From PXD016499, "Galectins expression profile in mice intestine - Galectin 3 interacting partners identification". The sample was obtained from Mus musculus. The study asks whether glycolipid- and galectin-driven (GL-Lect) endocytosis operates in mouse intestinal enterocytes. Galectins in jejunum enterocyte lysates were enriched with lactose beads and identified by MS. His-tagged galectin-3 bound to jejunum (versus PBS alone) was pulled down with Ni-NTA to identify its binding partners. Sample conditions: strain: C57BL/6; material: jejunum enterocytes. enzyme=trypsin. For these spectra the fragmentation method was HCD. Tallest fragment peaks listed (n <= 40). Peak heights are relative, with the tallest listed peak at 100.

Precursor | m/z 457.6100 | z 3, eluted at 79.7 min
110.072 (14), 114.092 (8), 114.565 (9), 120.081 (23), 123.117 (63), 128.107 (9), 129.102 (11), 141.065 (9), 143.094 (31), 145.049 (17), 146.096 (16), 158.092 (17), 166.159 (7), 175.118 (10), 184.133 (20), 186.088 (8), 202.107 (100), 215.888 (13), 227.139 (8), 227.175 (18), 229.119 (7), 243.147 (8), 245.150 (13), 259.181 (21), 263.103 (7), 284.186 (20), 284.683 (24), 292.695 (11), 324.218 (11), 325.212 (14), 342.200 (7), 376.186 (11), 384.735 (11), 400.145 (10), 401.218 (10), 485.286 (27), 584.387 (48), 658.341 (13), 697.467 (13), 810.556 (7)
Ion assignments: 175.12: y(1), 584.39: y(5), 292.70: y(5)++, 697.47: y(6), 810.56: y(7), 186.09: b(2), 284.19: y(5)-NH3++, 158.09: a(2), 342.20: internal DLL, 376.19: internal FDL, 120.08: F immonium
Peptide candidates:
* NAFDLLLPKLAR (high)
Modifications: none; Molecular formula: C64H107N17O16; Theoretical neutral mass: 1369.8082 Da; Error: +0.0 ppm; Share of listed intensity explained: 25%; Bonds covered: 5 of 11; Protein match: Adenylosuccinate lyase (Adsl, P54822); Protein positions: 126-137; Observed mass: 1369.808 Da; Residues whose order the peaks leave open: N1-A2, F3-L5, P8-A11